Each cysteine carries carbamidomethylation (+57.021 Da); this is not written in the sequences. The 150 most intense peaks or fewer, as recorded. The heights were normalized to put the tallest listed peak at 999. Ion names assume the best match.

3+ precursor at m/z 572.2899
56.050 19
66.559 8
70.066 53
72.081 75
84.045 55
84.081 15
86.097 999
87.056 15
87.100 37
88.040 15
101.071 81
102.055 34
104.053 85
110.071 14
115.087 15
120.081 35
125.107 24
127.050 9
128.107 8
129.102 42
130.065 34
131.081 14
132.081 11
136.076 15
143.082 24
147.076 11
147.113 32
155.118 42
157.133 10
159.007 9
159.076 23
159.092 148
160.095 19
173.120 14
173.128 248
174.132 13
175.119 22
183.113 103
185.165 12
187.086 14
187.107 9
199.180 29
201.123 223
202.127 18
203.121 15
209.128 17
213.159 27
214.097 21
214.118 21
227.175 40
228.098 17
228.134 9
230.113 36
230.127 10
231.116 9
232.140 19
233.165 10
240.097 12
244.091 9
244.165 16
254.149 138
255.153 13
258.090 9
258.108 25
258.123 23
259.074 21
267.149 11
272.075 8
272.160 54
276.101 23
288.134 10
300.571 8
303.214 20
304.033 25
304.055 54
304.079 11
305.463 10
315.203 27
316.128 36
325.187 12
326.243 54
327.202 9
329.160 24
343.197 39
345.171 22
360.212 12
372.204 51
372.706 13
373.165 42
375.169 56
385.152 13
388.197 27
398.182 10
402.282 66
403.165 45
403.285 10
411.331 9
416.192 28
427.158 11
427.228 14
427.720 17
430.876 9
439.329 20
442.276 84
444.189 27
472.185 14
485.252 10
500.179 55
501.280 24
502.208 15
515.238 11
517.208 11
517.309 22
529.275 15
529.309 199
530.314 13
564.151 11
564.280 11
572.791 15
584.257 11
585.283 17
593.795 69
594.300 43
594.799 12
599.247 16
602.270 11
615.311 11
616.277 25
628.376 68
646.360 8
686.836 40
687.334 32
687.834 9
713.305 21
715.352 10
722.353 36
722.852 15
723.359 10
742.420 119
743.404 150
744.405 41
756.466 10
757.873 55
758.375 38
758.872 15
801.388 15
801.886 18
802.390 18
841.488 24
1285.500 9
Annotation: y1+ at 147.113, y2+ at 303.214, y3+ at 402.282, y4+ at 517.309, y6+ at 743.404, y6++ at 372.204, y9++ at 593.795, y10++ at 686.836, y11++ at 722.353, y12++ at 757.873, y13++ at 801.388, b2+ at 201.123, b3+ at 272.160, b4+ at 343.197, b5+ at 529.275, b6+ at 715.352, y1-H2O+ at 129.102, y7-H2O++ at 427.228, y7-NH3++ at 427.720, y9-NH3++ at 585.283, b2-H2O+ at 183.113, b3-H2O+ at 254.149, b4-H2O+ at 325.187, a2+ at 173.128, a3+ at 244.165, a4+ at 315.203, a5+ at 501.280, int AA-CO at 115.087, int SA-CO at 131.081, int AA at 143.082, int SA at 159.076, int SAA at 230.113, int AW-CO at 230.127, int EQ-H2O at 240.097, int EQ at 258.108, int AW at 258.123, int WE-CO at 288.134, int WE at 316.128, int AAW at 329.160, int WW-CO at 345.171, int WW at 373.165, int SAAW at 416.192, int WEQ at 444.189, int WWE at 502.208, int AAWW at 515.238, imm P at 70.066, imm V at 72.081, imm E-H2O at 84.045, imm K-NH3 at 84.081, imm L/I at 86.097, imm D at 88.040, imm Q at 101.071, imm E at 102.055, imm W at 159.092, imm L/I isotope at 87.100, imm W isotope at 160.095, a2+ isotope at 174.132, b2+ isotope at 202.127, int SAA isotope at 231.116, b3-H2O+ isotope at 255.153, y6++ isotope at 372.706, y3+ isotope at 403.285, y9++ isotope at 594.300, y9++ 2nd isotope at 594.799, y10++ isotope at 687.334, y10++ 2nd isotope at 687.834, y11++ isotope at 722.852, y11++ 2nd isotope at 723.359, y6+ isotope at 744.405, y12++ isotope at 758.375, y12++ 2nd isotope at 758.872, y13++ isotope at 801.886, y13++ 2nd isotope at 802.390
Putative peptide: LSAAWWEQPEDVRK
Conf.: 0.99
Alternative assignments: n/a
PTMs: none
Elemental formula: C78H115N21O23
Monoisotopic mass: 1713.8475 Da
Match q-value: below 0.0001
Protein match: Aminopeptidase 2 (CNAG_04009, J9VLP9)
Residues: 759-772
Taxon: Cryptococcus neoformans
Measured neutral mass: 1713.848 Da
Residues the ladder does not order: E7-Q8, P9-E10

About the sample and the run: This one is from Cryptococcus neoformans VNI. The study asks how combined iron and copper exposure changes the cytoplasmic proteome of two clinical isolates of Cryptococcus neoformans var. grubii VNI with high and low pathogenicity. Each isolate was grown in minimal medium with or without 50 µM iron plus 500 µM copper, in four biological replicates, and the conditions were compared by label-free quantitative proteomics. Recorded for this sample: strain: clinical isolate 2807 (VNI); material: cytoplasmic protein extract of yeast cells; medium: minimal medium. Proteins were digested with trypsin. Data were collected on Q Exactive HF.